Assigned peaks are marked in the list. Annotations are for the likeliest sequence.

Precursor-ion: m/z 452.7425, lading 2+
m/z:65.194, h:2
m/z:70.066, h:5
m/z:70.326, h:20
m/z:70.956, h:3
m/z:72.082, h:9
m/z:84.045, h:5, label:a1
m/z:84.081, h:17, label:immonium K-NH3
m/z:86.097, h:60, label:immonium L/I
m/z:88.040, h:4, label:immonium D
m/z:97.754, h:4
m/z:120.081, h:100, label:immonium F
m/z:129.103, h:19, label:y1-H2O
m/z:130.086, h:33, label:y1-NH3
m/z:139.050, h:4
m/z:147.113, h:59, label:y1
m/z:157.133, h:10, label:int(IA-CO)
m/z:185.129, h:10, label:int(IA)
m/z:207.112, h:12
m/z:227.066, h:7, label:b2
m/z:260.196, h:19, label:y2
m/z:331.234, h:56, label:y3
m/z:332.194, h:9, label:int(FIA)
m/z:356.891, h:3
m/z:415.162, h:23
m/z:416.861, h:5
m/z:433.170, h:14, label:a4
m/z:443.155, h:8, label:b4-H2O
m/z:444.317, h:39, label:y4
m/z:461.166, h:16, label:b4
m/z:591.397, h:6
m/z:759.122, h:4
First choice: [Gln->pyro-Glu]-QDSFIAIK (prob. 0.99)
Chemical formula: C42H65N9O13
Monoisotopic mass: 903.4702 Da
Bond coverage: 5 of 7
Source protein: Uncharacterized protein (SAMN05444388_103401, A0A1M5LAX0)
Precursor neutral mass: 903.470 Da

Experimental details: Sample source (organism): Flavobacterium johnsoniae. Conditions of this sample: strain: CJ1827 (streptomycin-resistant derivative of ATCC 17061); material: cell lysate; medium: Casitone Yeast Extract (CYE); extract: anti-GFP co-immunoprecipitation after DSSO cross-linking. The proteins underwent trypsin digestion. The instrument was Q Exactive Plus. The peak lists were processed by MaxQuant, which moves fragments of known charge to their 1+ m/z.